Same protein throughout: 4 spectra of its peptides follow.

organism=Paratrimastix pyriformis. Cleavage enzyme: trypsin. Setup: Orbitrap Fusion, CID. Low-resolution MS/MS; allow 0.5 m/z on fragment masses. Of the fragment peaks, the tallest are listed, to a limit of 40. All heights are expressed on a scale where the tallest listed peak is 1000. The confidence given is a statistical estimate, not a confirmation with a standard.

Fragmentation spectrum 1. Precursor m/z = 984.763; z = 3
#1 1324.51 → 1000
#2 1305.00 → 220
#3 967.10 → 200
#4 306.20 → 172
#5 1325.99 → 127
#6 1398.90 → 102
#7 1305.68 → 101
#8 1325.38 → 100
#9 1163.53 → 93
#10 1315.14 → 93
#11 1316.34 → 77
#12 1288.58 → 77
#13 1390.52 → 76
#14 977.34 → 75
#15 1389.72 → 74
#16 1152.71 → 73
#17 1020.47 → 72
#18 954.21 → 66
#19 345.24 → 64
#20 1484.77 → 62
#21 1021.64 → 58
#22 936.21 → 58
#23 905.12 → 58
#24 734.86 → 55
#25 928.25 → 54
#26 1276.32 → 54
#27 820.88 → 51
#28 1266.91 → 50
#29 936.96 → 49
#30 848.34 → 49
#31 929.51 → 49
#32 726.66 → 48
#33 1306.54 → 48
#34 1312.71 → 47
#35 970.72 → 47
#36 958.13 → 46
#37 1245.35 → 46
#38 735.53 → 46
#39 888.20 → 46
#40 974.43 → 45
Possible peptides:
1. [TMT6plex]-DGQGTC[Carbamidomethyl]EYATGDRYEGQWVEDMR: 99%
Assigned peaks: 1324.51 [b21++], 1305.00 [y22++], 967.10 [b15++], 306.20 [y2], 1315.14 [b21-H2O++], 977.34 [b7], 1389.72 [b22++], 1152.71 [b18++], 1020.47 [y8], 345.24 [b1], 1484.77 [b12], 1021.64 [y8 iso1], 734.86 [y11++], 1276.32 [y21++], 848.34 [b6], 958.13 [b15-H2O++]

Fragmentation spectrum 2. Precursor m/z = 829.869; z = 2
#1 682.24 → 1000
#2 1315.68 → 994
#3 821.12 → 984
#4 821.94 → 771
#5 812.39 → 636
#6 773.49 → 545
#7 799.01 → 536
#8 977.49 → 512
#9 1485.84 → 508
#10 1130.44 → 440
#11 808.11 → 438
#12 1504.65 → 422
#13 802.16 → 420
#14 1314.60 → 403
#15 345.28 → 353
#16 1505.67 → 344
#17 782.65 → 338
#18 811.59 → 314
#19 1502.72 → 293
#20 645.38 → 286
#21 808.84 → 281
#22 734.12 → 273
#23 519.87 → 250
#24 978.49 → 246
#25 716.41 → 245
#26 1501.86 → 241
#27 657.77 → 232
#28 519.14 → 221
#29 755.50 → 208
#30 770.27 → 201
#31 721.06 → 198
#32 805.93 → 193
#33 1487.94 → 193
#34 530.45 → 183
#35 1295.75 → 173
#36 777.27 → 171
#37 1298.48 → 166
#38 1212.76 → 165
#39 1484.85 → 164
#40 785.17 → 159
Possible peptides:
1. [TMT6plex]-DGQGTC[Carbamidomethyl]EYATGDR: 99%
Assigned peaks: 682.24 [y6], 821.12 [precursor-H2O++], 977.49 [b7], 1314.60 [y12], 345.28 [b1], 811.59 [y7], 978.49 [b7 iso1], 657.77 [y12++], 519.14 [y5], 530.45 [b3], 1484.85 [b12]

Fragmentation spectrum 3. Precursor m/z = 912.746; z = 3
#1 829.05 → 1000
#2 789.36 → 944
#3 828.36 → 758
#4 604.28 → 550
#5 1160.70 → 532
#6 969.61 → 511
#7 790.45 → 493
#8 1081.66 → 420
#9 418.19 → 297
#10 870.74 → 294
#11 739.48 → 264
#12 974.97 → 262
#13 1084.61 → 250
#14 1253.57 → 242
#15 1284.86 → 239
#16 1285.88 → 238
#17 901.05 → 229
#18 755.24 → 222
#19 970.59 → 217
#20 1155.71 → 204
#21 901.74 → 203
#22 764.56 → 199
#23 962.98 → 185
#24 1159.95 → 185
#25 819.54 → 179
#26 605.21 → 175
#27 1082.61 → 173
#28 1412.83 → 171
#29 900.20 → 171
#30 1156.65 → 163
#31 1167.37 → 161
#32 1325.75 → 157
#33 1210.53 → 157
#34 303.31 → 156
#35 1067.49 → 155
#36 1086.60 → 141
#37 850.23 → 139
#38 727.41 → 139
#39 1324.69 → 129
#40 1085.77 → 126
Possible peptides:
1. [TMT6plex]-TGFGFMVDAEQNEYEGQWDAGR: 99%
Assigned peaks: 789.36 [y7], 828.36 [b13++], 604.28 [y5], 969.61 [b7], 790.45 [y7 iso1], 1081.66 [y9], 418.19 [y4], 870.74 [b6], 739.48 [b5], 1084.61 [b8], 1284.86 [b10], 1285.88 [b10 iso1], 901.05 [b14-H2O++], 970.59 [b7 iso1], 1155.71 [b9], 1159.95 [b18++], 819.54 [b13-H2O++], 605.21 [y5 iso1], 1082.61 [y9 iso1], 1412.83 [b11], 1156.65 [b9 iso1], 1210.53 [y10], 303.31 [y3], 1324.69 [y11], 1085.77 [b8 iso1]

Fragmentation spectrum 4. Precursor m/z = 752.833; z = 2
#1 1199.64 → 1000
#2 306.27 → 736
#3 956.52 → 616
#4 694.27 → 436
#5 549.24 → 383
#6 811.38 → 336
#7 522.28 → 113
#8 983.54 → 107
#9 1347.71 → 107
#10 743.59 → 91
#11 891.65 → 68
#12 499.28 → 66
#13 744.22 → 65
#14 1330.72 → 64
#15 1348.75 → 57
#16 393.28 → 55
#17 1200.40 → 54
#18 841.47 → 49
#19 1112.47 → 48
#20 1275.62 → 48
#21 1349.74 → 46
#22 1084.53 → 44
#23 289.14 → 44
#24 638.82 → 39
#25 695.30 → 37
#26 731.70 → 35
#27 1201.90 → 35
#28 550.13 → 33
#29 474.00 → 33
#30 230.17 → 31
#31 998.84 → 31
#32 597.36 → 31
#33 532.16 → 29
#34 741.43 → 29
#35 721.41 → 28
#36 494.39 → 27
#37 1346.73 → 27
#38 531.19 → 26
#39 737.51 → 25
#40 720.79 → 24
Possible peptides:
1. [TMT6plex]-YEGDFDQDMR: 99%
Assigned peaks: 1199.64 [b8], 306.27 [y2], 956.52 [b6], 694.27 [b4], 549.24 [y4], 811.38 [y6], 522.28 [b2], 983.54 [y8], 743.59 [precursor-H2O++], 1330.72 [b9], 393.28 [b1], 841.47 [b5], 1112.47 [y9], 1084.53 [b7], 289.14 [y2-NH3], 695.30 [b4 iso1], 550.13 [y4 iso1], 532.16 [y4-NH3], 494.39 [a2], 531.19 [y4-H2O]

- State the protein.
  MORN repeat protein (PAPYR_3777, A0ABQ8ULJ1).

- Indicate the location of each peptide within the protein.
  YEGDFDQDMR (19-28), TGFGFMVDAEQNEYEGQWDAGR (75-96), DGQGTCEYATGDR (121-133), DGQGTCEYATGDRYEGQWVEDMR (121-143).

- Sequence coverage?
  Coverage by residue: 55 of 531 (10%).